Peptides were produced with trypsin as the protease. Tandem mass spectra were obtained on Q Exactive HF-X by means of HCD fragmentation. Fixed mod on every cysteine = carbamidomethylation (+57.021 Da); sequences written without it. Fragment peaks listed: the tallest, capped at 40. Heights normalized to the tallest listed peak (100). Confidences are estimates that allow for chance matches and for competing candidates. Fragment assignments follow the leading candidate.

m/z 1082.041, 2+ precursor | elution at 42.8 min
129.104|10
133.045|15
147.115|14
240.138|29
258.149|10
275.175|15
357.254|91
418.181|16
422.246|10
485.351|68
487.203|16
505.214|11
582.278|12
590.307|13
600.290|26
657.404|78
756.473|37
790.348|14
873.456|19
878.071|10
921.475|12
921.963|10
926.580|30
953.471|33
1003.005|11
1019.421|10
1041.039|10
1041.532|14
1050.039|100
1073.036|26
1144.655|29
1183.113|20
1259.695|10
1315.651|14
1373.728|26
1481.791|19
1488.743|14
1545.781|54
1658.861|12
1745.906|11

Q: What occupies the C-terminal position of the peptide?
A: The residue is lysine (K).

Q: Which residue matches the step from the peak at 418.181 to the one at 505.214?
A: The gap amounts to 87.033; the matching residue is serine (S) at residue mass 87.032.

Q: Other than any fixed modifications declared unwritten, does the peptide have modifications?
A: Yes. Mods: oxidation on M12.

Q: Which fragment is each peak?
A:
129.10 → y1-H2O
133.05 → immonium C(cam)
147.12 → y1
240.14 → b3-H2O
258.15 → b3
357.25 → y3
418.18 → b4
485.35 → y4
487.20 → b5-H2O
505.21 → b5
600.29 → b6-H2O
657.40 → y6
756.47 → y7
790.35 → b8
873.46 → y17^2
921.48 → y18-CH4SO^2
926.58 → y9
953.47 → y18^2
1003.01 → y19^2
1019.42 → b10
1050.04 → parent-CH4SO^2
1073.04 → parent-H2O^2
1144.66 → y11
1259.70 → y12
1373.73 → y13
1545.78 → y15
1658.86 → y16
1745.91 → y17

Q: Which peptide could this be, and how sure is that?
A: GTVCSLGDNDAM[+15.9949]GLVGDKPLK
Confidence in the match: very high, 99%

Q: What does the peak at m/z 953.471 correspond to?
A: What appears at m/z 953.471 is y18^2, namely the last 18 residues (CSLGDNDAMGLVGDKPLK), charge 2+.

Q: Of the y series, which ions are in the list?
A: y1, y3, y4, y6, y7, y9, y11, y12, y13, y15, y16, y17, y18 and y19.

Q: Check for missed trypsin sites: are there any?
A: No site was missed.

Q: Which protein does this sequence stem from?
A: Putative NAD-disulfide oxidoreductase (BTBSAS_220014, A0A2X0S4Y5, Brochothrix thermosphacta), residues 345 to 365 (other genes whose proteins hold it: 1).